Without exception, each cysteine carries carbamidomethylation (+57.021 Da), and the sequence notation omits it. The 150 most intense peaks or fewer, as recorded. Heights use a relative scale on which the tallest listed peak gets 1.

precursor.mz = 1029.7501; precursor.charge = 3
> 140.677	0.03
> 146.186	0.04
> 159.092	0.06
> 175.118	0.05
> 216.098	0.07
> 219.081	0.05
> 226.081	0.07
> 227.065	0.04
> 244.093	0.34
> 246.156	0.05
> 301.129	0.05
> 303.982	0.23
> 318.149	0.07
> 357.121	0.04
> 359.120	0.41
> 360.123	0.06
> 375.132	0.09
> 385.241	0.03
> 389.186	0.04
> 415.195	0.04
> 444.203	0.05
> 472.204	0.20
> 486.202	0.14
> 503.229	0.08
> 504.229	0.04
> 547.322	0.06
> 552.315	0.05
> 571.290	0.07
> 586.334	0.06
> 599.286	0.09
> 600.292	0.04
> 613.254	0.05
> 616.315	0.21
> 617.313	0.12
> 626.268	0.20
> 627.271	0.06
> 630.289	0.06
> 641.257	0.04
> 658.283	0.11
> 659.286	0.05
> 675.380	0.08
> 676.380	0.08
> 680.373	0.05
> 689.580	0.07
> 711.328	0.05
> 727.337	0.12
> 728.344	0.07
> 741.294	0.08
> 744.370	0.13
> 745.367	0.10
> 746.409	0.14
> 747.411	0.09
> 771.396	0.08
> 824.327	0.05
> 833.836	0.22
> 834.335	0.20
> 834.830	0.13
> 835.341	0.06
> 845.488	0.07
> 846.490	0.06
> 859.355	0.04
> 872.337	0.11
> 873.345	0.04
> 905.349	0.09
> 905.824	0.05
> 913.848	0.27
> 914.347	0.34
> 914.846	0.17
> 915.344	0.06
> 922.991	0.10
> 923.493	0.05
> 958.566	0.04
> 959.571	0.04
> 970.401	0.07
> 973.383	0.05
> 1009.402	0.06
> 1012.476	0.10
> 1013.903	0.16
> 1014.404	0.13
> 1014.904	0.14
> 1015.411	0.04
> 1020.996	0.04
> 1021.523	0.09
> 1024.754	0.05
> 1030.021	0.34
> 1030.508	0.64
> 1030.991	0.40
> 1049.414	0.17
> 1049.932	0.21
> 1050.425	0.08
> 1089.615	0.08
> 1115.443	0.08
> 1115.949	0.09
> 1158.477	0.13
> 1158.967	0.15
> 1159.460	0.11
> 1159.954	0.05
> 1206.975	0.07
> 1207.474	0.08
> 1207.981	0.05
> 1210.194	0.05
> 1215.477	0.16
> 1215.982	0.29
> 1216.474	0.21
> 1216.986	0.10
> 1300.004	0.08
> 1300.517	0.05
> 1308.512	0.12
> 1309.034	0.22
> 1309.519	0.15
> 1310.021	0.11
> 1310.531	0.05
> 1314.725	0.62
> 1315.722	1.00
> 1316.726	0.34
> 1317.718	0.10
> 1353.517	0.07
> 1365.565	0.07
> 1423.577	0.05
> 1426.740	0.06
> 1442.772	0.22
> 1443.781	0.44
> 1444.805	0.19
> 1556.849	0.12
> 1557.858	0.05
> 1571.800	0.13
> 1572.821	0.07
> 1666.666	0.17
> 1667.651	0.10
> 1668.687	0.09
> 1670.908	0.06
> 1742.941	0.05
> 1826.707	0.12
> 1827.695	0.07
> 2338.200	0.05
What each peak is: 175.118 (y1) | 626.268 (y5) | 741.294 (y6) | 872.337 (y7) | 1009.402 (y8) | 1353.517 (y11) | 1666.666 (y14) | 833.836 (y14^2) | 1826.707 (y15) | 913.848 (y15^2) | 970.401 (y16^2) | 1013.903 (y17^2) | 1049.414 (y18^2) | 1158.477 (y20^2) | 1215.477 (y21^2) | 1308.512 (y22^2) | 244.093 (b2) | 359.120 (b3) | 472.204 (b4) | 658.283 (b5) | 859.355 (b7) | 905.349 (y15-NH3^2) | 1206.975 (y21-NH3^2) | 1300.004 (y22-NH3^2) | 226.081 (b2-H2O) | 227.065 (b2-NH3) | 641.257 (b5-NH3) | 973.383 (b8-NH3) | 216.098 (a2) | 630.289 (a5) | 415.195 (int(DLW)) | 159.092 (immonium W) | 360.123 (b3 13C) | 627.271 (y5 13C) | 659.286 (b5 13C) | 834.335 (y14^2 13C) | 834.830 (y14^2 13C2) | 873.345 (y7 13C) | 914.347 (y15^2 13C) | 914.846 (y15^2 13C2) | 915.344 (y15^2 13C3) | 1014.404 (y17^2 13C) | 1014.904 (y17^2 13C2) | 1015.411 (y17^2 13C3) | 1207.474 (y21-NH3^2 13C) | 1207.981 (y21-NH3^2 13C2) | 1215.982 (y21^2 13C) | 1216.474 (y21^2 13C2) | 1216.986 (y21^2 13C3) | 1827.695 (y15 13C)
First choice: NEDLWNSMASICPTDDTQHMDGFCSR
Estimated confidence: 0.99
Monoisotopic mass: 3086.2263 Da
Precursor mass error: +0.7 ppm
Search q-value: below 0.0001
Taxon: Bos taurus
Residues whose order the peaks leave open: N1-E2, P13-D15, D16-Q18, G22-S25
Further peaks fit a co-eluting peptide: VAM[Oxidation]ANIQPQMLVAGATSIAR (2+), giving 246.156 (y2) | 318.149 (b3) | 389.186 (b4) | 503.229 (b5) | 547.322 (y5) | 616.315 (b6) | 675.380 (y7) | 744.370 (b7) | 845.488 (y9) | 958.566 (y10) | 1089.615 (y11) | 1314.725 (y13) | 1442.772 (y14)

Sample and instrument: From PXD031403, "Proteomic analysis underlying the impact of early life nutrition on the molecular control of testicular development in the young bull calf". Organism: Bos taurus. Testis tissue homogenized, digested with PreOmics iST kit; label-free DDA on Q Exactive HF-X with M-Class UPLC, C18 column, 85 min gradient. The sample: material: testes parenchyma. Enzyme used for proteolysis: trypsin. Ions fragmented via HCD.